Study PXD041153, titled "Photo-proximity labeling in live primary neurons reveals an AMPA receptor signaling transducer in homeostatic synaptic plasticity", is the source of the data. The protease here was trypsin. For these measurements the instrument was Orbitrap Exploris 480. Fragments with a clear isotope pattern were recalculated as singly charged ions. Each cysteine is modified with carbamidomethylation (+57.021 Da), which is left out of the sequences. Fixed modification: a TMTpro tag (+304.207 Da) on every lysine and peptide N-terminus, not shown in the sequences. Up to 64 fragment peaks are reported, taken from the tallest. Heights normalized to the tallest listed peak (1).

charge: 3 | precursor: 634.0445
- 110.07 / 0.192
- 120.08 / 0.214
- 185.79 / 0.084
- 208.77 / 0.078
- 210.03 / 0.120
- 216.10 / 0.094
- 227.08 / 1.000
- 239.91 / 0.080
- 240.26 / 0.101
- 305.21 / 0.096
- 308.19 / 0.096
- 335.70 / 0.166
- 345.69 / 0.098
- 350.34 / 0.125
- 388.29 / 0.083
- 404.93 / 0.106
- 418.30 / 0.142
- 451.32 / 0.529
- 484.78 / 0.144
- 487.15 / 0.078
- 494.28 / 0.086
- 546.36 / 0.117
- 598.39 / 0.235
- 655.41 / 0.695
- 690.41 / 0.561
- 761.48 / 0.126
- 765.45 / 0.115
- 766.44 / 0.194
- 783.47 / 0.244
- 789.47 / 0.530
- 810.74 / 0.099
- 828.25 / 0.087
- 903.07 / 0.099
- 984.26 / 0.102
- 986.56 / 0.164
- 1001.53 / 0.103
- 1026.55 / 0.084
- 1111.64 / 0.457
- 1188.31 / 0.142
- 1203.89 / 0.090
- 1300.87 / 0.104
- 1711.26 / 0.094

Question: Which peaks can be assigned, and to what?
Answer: 451.32 [y1], 598.39 [y2], 655.41 [y3], 783.47 [y4], 1111.64 [y7], 418.30 [b1], 546.36 [b2], 690.41 [b4], 789.47 [b5], 766.44 [y4-NH3], 986.56 [b7-H2O], 761.48 [a5], 216.10 [QS internal], 120.08 [F immonium], 305.21 [whole tag]

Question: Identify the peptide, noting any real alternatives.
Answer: {"LQSGVNTLQGFK": "confident, 99%"}

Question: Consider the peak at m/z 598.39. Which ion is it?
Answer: Peak m/z 598.39 -> y2: the last 2 residues (FK), charge 1+.

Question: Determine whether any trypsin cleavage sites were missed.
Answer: It has none.